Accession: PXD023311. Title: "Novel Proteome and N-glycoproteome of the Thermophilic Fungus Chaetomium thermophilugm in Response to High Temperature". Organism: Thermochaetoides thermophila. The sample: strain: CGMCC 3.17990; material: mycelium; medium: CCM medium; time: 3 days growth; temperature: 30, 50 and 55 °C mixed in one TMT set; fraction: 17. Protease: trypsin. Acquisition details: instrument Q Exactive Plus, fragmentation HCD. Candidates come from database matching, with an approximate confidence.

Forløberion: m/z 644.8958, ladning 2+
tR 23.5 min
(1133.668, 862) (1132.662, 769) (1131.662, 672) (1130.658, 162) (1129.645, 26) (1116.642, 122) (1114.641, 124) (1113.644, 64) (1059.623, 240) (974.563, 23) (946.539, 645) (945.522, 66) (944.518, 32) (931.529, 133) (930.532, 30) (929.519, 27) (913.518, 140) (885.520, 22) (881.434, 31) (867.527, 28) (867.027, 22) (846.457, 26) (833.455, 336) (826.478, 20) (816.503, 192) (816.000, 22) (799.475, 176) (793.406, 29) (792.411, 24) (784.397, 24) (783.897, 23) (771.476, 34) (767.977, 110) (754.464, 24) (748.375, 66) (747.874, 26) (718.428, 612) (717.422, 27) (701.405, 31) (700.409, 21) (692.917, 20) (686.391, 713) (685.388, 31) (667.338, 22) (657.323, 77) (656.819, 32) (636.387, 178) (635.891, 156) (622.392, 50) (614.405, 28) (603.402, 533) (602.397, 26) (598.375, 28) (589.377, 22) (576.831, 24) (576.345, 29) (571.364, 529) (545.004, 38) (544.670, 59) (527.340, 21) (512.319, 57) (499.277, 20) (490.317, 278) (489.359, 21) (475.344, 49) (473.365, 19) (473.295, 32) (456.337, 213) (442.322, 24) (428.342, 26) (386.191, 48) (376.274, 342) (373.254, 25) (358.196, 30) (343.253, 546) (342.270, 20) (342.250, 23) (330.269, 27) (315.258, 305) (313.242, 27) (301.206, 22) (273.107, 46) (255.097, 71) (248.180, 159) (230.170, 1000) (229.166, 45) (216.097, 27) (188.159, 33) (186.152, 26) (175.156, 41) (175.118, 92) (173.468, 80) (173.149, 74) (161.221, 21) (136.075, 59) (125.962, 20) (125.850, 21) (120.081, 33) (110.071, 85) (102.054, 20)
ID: (tmt)-ILDDINK(tmt), near certain, 99%
Mods: a TMT 6/10/11-plex tag on the N-terminus and a TMT 6/10/11-plex tag on K7
Cleavages seen: 6 of 6
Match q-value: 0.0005
Source protein: Porphobilinogen deaminase (CTHT_0027800, G0S786)
Position in protein: 329-335
Taxon: Chaetomium thermophilum
Precursor neutral mass: 1287.777 Da
Annotated peaks: 376.274 = y1, 490.317 = y2, 603.402 = y3, 718.428 = y4, 833.455 = y5, 946.539 = y6, 343.253 = b1, 456.337 = b2, 571.364 = b3, 686.391 = b4, 799.475 = b5, 913.518 = b6, 473.295 = y2-NH3, 701.405 = y4-NH3, 929.519 = y6-NH3, 315.258 = a1, 428.342 = a2, 771.476 = a5, 885.520 = a6, 635.891 = precursor-H2O 2+, 636.387 = precursor-NH3 2+, 230.170 = cleaved tag